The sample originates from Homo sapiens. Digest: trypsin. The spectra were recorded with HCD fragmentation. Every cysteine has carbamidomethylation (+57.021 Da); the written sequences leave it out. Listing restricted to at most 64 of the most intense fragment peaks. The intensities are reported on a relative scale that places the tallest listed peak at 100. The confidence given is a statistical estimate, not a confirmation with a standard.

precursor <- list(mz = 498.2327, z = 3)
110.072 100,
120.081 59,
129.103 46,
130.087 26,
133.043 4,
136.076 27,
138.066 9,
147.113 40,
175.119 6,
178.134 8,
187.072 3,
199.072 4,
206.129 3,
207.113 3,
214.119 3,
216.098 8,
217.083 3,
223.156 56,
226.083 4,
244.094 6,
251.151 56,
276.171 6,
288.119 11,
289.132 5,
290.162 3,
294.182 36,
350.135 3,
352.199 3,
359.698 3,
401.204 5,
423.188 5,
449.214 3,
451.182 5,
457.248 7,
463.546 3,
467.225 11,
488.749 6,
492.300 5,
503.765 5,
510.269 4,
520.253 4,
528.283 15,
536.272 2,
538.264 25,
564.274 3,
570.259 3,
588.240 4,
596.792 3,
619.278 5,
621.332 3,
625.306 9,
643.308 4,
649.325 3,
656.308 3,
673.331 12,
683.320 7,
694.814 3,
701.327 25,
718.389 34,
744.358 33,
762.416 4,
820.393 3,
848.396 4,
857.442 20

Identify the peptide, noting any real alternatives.
1) NEGGECKPEGLFR [99%]

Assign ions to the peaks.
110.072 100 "?",
120.081 59 "immonium F",
129.103 46 "?",
130.087 26 "?",
133.043 4 "immonium C(cam)",
136.076 27 "?",
138.066 9 "?",
147.113 40 "?",
175.119 6 "y1+",
178.134 8 "?",
187.072 3 "?",
199.072 4 "?",
206.129 3 "?",
207.113 3 "?",
214.119 3 "?",
216.098 8 "a2+",
217.083 3 "?",
223.156 56 "?",
226.083 4 "b2-H2O+",
244.094 6 "b2+",
251.151 56 "?",
276.171 6 "?",
288.119 11 "?",
289.132 5 "?",
290.162 3 "?",
294.182 36 "?",
350.135 3 "?",
352.199 3 "?",
359.698 3 "y6++",
401.204 5 "?",
423.188 5 "?",
449.214 3 "?",
451.182 5 "?",
457.248 7 "?",
463.546 3 "?",
467.225 11 "?",
488.749 6 "?",
492.300 5 "y4+",
503.765 5 "y8++",
510.269 4 "?",
520.253 4 "?",
528.283 15 "?",
536.272 2 "?",
538.264 25 "?",
564.274 3 "?",
570.259 3 "?",
588.240 4 "?",
596.792 3 "y10++",
619.278 5 "?",
621.332 3 "y5+",
625.306 9 "y11++",
643.308 4 "?",
649.325 3 "?",
656.308 3 "?",
673.331 12 "?",
683.320 7 "?",
694.814 3 "?",
701.327 25 "?",
718.389 34 "y6+",
744.358 33 "?",
762.416 4 "?",
820.393 3 "?",
848.396 4 "?",
857.442 20 "?"
Looks chimeric with: HLTDAYFK (2+, m/z 497.75): y1+ 147.113, b2+ 251.151, y2+ 294.182, b3+ 352.199, y3+ 457.248, b4+ 467.225, y4+ 528.283, b5+ 538.264, y5+ 643.308, b6+ 701.327, y6+ 744.358, b7+ 848.396, y7+ 857.442